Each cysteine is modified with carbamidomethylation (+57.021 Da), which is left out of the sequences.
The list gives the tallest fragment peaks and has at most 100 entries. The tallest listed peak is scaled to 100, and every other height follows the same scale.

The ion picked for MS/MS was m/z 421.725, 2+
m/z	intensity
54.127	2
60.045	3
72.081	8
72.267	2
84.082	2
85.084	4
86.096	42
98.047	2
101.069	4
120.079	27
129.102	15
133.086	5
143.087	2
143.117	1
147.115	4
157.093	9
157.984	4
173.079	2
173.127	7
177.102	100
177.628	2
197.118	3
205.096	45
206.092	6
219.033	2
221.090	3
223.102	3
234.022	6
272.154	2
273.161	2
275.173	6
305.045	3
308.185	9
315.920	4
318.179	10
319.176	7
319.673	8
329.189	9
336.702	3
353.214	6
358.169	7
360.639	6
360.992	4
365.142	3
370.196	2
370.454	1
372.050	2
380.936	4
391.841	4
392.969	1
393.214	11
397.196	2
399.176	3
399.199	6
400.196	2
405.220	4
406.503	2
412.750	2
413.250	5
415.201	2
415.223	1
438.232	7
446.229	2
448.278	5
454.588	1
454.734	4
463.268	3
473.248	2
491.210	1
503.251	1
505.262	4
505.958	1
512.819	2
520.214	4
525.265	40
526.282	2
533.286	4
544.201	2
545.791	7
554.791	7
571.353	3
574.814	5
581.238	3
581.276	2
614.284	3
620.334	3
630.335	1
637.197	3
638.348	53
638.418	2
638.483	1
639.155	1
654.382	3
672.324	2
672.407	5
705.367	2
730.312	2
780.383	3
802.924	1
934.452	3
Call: GFLSYGAK
Estimated confidence: almost certain
Modified residues: none; Backbone bonds with an ion: 6 of 7; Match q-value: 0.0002; Protein: NADP-dependent oxidoreductase domain-containing protein (L484_022319, W9QJ44); Position in protein: 215-222; Neutral mass: 841.435 Da
What each peak is: y1 147.115 | y3 275.173 | y4 438.232 | y5 525.265 | y6 638.348 | y6 2+ 319.673 | y7 2+ 393.214 | b2 205.096 | b3 318.179 | b4 405.220 | y1-H2O 129.102 | y6-H2O 620.334 | a2 177.102 | int YG 221.090 | S immonium 60.045 | K-NH3 immonium 84.082 | L/I immonium 86.096 | F immonium 120.079

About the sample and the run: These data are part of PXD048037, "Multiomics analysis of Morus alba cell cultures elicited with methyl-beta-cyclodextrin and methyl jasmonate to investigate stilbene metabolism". The material is from Morus alba. Sample conditions: material: suspension culture cells; extract: total protein, phenol extraction, tryptic digest. The digest was prepared with trypsin. Setup: 6550 iFunnel Q-TOF LC/MS, CID.